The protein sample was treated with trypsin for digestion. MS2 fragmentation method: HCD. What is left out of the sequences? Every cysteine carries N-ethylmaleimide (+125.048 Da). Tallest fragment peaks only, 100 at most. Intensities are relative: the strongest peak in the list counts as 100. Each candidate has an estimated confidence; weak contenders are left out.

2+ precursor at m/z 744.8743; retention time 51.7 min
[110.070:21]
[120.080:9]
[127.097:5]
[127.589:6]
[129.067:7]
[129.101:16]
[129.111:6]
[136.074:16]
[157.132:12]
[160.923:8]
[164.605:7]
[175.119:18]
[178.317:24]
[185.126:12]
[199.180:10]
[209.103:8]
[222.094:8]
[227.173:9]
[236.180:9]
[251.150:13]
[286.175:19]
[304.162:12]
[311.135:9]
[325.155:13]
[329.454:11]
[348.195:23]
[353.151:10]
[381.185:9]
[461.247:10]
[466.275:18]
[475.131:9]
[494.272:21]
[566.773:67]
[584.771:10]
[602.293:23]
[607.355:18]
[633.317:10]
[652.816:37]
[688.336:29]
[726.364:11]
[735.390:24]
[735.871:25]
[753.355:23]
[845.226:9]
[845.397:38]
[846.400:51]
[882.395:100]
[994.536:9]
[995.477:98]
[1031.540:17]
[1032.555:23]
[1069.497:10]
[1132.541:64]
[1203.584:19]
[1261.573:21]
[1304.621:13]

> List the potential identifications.
IATAHLEYETANR (very strong, 99%)

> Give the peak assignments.
882.395,y7
995.477,y8
566.773,y9^2
1132.541,y9
652.816,y11^2
688.336,y12^2
735.871,prec-H2O^2
753.355,y6
602.293,y10^2
110.070,Imm-H
494.272,b5
286.175,b3
1203.584,y10
175.119,y1
466.275,a5
607.355,b6
136.074,Imm-Y
1304.621,y11
251.150,HL internal
185.126,b2
157.132,a2
461.247,y4
381.185,ATAH internal
209.103,AH internal

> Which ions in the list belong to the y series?
y1, y4, y6, y7, y8, y9, y10, y11 and y12.